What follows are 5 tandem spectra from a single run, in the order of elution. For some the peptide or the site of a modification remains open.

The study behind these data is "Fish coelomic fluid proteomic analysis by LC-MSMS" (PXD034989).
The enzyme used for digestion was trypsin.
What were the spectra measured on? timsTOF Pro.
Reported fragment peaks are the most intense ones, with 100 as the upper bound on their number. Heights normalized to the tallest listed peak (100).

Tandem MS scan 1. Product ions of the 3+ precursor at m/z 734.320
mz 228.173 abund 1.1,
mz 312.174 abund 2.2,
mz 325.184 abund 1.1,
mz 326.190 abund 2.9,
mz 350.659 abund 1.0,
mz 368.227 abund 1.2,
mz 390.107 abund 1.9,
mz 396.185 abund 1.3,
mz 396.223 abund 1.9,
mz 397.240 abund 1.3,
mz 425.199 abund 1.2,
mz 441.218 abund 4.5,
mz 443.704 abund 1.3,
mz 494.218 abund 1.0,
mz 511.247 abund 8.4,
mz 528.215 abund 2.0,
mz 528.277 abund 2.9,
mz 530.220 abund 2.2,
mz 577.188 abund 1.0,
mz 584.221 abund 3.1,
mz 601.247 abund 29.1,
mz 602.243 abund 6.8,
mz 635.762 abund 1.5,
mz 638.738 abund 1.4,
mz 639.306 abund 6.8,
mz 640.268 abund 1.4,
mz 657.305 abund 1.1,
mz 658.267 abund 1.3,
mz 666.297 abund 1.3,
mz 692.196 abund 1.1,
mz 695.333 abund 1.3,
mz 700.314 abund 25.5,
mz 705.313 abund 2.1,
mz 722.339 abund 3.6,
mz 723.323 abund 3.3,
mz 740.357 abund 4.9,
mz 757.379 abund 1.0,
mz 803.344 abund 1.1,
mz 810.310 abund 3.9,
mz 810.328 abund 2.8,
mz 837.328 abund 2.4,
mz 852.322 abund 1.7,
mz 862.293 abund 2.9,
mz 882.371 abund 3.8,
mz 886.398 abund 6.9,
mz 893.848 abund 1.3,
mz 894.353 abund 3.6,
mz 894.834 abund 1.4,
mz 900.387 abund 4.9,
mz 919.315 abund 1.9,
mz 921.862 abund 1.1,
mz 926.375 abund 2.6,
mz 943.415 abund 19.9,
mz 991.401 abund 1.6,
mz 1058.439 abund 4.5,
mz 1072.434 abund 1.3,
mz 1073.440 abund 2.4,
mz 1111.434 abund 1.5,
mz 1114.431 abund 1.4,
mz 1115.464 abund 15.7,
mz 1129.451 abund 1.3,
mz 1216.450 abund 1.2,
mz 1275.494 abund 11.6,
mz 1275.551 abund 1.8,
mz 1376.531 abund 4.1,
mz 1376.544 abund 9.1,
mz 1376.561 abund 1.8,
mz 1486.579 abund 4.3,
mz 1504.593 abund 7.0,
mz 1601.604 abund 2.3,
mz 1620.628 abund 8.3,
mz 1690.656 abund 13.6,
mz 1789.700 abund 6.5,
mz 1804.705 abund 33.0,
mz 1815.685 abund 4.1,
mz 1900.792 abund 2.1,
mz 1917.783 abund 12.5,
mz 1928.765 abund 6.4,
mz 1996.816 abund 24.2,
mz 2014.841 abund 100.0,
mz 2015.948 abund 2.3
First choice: SVPINADQTC(+57.02)GDGWVC(+57.02)EHR, very strong, 99%
Calculated mass: 2199.9426 Da
Explained intensity: 75%
Fragment ions: 312.174 is y2; 325.184 is PIN internal; 350.659 is y5^2; 390.107 is C(+57.02)GDG internal; 396.223 is PINA internal; 397.240 is b4; 441.218 is y3; 443.704 is y6^2; 511.247 is PINAD internal; 584.221 is y4-NH3; 601.247 is y4; 639.306 is PINADQ internal; 700.314 is y5; 810.310 is y13^2; 837.328 is y14-NH3^2; 886.398 is y6; 893.848 is y15-H2O^2; 894.353 is y15-NH3^2; 943.415 is y7; 1058.439 is y8; 1115.464 is y9; 1275.494 is y10; 1376.544 is y11; 1486.579 is y12-H2O; 1504.593 is y12; 1601.604 is y13-H2O; 1690.656 is y14; 1804.705 is y15; 1917.783 is y16; 1996.816 is y17-H2O; 2014.841 is y17

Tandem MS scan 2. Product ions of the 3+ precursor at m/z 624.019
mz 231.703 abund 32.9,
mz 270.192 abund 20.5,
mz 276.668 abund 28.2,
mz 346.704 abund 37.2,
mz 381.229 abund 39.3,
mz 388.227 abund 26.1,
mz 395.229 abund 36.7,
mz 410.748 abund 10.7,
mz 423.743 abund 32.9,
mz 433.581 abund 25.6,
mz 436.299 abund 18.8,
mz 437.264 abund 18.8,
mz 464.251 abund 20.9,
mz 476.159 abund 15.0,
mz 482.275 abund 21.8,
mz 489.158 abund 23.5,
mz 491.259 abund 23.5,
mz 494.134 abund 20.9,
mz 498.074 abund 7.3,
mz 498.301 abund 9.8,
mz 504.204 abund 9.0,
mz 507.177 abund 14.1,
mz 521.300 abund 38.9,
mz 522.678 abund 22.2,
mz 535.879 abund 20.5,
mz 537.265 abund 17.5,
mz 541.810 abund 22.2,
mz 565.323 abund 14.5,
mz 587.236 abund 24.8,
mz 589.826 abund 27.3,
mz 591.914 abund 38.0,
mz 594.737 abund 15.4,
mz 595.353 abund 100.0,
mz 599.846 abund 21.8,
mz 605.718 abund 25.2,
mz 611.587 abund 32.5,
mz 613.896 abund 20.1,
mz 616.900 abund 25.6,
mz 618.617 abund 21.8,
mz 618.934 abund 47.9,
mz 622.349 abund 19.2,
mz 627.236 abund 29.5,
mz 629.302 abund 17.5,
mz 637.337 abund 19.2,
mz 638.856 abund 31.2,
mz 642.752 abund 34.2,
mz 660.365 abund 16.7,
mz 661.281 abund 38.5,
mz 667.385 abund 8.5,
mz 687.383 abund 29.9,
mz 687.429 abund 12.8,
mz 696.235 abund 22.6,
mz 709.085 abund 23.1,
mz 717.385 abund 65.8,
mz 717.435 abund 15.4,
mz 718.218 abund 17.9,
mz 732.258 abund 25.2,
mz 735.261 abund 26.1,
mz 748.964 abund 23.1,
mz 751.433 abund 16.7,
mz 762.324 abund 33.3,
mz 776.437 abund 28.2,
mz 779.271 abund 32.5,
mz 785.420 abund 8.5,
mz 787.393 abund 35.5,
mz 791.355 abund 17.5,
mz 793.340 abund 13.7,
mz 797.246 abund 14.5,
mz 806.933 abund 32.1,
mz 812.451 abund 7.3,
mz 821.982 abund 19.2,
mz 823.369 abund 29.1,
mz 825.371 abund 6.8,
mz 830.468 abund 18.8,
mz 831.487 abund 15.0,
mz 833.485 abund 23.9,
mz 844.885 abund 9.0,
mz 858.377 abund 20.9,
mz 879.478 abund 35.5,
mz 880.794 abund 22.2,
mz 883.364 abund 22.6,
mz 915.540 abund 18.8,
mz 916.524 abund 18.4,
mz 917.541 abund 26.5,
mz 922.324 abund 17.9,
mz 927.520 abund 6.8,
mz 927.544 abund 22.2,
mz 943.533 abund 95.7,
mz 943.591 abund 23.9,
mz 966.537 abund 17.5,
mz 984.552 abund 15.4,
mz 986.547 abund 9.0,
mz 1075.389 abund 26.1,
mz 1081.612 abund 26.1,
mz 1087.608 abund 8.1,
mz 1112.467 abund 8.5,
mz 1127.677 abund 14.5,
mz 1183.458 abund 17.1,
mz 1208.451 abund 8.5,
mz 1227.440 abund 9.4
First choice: LDLRPPPPGPLGDVLWK, very strong, 99%
Calculated mass: 1869.0513 Da
Explained intensity: 21%
Fragment ions: 346.704 is b6^2; 395.229 is b7^2; 498.301 is b4; 537.265 is PGPLGD internal; 589.826 is y11^2; 595.353 is b5; 660.365 is y5; 717.385 is y6; 812.451 is y7-H2O; 830.468 is y7; 927.520 is y8; 943.533 is b9; 966.537 is y9-H2O; 984.552 is y9; 1081.612 is y10

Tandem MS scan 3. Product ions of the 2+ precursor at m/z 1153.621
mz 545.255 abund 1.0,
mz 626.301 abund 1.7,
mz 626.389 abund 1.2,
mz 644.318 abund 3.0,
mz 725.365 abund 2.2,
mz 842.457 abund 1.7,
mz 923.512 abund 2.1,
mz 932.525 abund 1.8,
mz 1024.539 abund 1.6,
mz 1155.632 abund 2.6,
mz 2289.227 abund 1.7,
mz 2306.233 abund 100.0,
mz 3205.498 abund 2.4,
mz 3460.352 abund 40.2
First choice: TVQDTVVVVGANVVSLVHEANR, strong, 90%
Calculated mass: 2305.2390 Da
Explained intensity: 69%
Fragment ions: 545.255 is b5; 626.301 is y5; 644.318 is b6; 725.365 is y6; 842.457 is b8; 923.512 is b9-H2O; 1024.539 is y9; 2306.233 is prec

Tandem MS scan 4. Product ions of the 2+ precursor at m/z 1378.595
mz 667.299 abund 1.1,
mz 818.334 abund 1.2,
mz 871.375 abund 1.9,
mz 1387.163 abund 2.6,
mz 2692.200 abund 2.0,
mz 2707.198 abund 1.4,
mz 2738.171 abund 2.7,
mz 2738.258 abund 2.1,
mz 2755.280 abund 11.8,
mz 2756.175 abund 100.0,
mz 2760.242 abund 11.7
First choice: VM(+15.99)NNDLDNFM(+15.99)VEVFGQGFEEDFK, weak, 60%
Fragment ions: 667.299 is y5; 818.334 is b7; 871.375 is y7; 2756.175 is prec

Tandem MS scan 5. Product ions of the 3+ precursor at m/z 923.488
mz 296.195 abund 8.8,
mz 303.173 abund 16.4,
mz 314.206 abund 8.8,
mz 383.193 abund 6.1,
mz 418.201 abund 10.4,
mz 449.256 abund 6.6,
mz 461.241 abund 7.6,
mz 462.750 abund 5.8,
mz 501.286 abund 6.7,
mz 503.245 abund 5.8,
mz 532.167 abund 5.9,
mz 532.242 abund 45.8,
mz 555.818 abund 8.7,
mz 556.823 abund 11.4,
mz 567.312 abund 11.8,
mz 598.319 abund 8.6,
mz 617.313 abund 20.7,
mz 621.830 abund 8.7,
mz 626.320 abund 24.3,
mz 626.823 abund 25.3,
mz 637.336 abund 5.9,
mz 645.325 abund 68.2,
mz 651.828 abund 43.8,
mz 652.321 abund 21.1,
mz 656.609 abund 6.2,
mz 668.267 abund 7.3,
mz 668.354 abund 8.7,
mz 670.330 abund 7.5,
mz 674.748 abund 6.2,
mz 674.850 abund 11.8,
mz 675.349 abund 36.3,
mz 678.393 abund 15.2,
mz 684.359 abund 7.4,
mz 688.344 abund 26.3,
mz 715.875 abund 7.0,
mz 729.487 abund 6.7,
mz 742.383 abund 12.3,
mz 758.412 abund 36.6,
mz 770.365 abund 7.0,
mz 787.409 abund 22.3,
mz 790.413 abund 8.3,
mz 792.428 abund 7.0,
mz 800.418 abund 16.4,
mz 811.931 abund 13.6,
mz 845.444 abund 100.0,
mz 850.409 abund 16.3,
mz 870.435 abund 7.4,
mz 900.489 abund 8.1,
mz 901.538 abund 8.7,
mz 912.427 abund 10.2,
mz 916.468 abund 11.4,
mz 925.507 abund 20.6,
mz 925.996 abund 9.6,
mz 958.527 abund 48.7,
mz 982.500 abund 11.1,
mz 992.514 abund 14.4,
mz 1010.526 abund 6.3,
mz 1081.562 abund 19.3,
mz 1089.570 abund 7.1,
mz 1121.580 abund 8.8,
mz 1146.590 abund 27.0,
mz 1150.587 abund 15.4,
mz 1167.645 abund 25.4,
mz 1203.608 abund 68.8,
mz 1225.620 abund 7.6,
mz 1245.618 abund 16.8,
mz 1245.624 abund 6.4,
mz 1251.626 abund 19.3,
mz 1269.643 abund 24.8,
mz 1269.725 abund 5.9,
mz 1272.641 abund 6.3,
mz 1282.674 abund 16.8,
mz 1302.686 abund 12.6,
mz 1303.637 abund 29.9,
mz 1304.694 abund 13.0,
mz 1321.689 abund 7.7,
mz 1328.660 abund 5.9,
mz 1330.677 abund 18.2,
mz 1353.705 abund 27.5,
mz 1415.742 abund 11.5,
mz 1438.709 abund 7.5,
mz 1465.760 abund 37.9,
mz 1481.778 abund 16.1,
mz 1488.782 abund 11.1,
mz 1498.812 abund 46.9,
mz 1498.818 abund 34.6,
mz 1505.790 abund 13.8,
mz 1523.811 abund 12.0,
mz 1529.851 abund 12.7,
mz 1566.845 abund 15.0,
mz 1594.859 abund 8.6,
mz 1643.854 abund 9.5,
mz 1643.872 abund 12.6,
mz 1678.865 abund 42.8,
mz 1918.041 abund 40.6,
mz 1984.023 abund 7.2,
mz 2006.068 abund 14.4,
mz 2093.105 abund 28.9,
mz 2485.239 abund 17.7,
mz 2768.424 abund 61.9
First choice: LGLGGMFSSPNLAGIADGPLLVSSVMHK, strong, 90%
Calculated mass: 2767.4401 Da
Explained intensity: 20%
Fragment ions: 555.818 is y10^2; 668.354 is y13-H2O^2; 670.330 is y6-H2O; 688.344 is y6; 787.409 is y7; 850.409 is b9; 900.489 is y8; 1167.645 is y11; 1245.624 is b13; 1282.674 is y12; 1302.686 is b27-H2O^2; 1353.705 is y13; 1415.742 is b15; 1505.790 is y15-H2O; 1523.811 is y15; 1594.859 is y16; 2006.068 is y20; 2093.105 is y21; 2485.239 is b26; 2768.424 is prec
Likely co-fragmented peptide: VPVPWVSGTSASTPVVGGMLSLINDQR/3 at m/z 923.15, with 296.195 is b3; 303.173 is y2; 418.201 is y3; 532.242 is y4; 645.325 is y5; 678.393 is b6; 758.412 is y6; 845.444 is y7; 958.527 is y8; 1010.526 is b10; 1081.562 is b11; 1089.570 is y9; 1146.590 is y10; 1203.608 is y11; 1269.643 is b13; 1465.760 is b15; 1678.865 is b18